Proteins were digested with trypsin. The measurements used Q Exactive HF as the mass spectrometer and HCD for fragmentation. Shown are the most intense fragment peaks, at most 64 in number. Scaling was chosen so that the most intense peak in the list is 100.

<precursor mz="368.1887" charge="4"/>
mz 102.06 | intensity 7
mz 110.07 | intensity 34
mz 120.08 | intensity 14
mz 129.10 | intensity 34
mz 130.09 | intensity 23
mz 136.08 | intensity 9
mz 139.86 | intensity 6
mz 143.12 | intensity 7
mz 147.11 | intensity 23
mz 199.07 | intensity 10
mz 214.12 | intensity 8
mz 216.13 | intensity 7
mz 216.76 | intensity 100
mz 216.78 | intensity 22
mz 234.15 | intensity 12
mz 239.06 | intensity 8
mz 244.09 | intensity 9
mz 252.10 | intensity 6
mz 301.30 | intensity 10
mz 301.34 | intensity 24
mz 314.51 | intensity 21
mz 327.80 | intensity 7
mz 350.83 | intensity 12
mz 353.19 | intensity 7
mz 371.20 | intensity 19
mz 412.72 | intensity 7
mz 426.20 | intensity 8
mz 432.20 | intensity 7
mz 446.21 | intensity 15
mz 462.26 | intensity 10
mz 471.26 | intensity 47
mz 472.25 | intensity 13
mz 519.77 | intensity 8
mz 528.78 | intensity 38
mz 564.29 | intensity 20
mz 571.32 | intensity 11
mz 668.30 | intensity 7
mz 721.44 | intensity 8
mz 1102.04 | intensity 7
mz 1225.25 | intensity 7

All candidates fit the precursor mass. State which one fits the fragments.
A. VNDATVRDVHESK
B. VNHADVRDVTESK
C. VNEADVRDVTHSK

Best fit: C

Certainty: 99%
Ion assignments: imm. E = 102.06, imm. H = 110.07, y1-H2O = 129.10, y1-NH3 = 130.09, y1 = 147.11, b2 = 214.12, y2-H2O = 216.13, y2 = 234.15, internal NE = 244.09, y8+++ = 314.51, y3-H2O = 353.19, y3 = 371.20, y7-H2O++ = 412.72, y8-H2O++ = 462.26, y8++ = 471.26, y4 = 472.25, y9-H2O++ = 519.77, y9++ = 528.78, y10++ = 564.29, y5 = 571.32